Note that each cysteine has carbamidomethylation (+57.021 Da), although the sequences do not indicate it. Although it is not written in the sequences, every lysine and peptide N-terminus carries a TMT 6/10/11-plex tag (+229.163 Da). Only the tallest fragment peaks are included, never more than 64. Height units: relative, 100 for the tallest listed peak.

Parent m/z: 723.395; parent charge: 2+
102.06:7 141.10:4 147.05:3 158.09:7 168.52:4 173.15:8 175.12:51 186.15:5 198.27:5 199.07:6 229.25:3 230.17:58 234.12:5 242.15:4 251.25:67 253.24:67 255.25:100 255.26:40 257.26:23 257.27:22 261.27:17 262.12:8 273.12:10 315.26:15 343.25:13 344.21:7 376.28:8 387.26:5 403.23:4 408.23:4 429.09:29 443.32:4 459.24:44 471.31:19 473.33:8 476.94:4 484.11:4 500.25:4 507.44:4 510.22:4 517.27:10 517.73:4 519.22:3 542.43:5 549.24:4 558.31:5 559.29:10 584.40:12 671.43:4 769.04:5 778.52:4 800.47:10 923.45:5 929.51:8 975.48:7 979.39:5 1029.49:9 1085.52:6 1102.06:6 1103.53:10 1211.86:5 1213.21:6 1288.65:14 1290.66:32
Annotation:
| m/z | ion |
|---|---|
| 175.12 | y(1) +R |
| 403.23 | y(3) +LD |
| 517.27 | y(4) +N |
| 975.48 | y(8) |
| 1103.53 | y(9) +Q |
| 343.25 | b(1) +L |
| 471.31 | b(2) +Q |
| 584.40 | b(3) +L |
| 671.43 | b(4) +S |
| 800.47 | b(5) +E |
| 929.51 | b(6) +E |
| 158.09 | y(1)-NH3 |
| 273.12 | y(2)-NH3 |
| 500.25 | y(4)-NH3 |
| 1085.52 | y(9)-H2O |
| 315.26 | a(1) |
| 443.32 | a(2) |
| 102.06 | immonium E |
| 230.17 | intact tag |
ID: LQLSEENLDR
Reliability: secure, 99%
Runners-up: none
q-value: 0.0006
Source protein: Uncharacterized protein (A0A3Q2CAL8)
Residues: 57-66
Protein's organism: Cyprinodon variegatus
Residues whose order the peaks leave open: L8-D9

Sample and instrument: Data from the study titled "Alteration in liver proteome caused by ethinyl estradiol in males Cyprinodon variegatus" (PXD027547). The sample originates from Cyprinodon variegatus. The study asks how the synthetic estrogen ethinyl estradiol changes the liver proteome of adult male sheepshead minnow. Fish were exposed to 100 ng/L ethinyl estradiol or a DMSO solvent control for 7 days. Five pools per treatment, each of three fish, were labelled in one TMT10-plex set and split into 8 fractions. Experimental condition: run type: fraction series; material: liver; sex: male; TMT mix: 5 ethinyl estradiol 100 ng/L pools and 5 solvent control (DMSO) pools; time: 7 days exposure. Proteins were cut into peptides with trypsin. The mass spectrometer was LTQ Orbitrap Elite.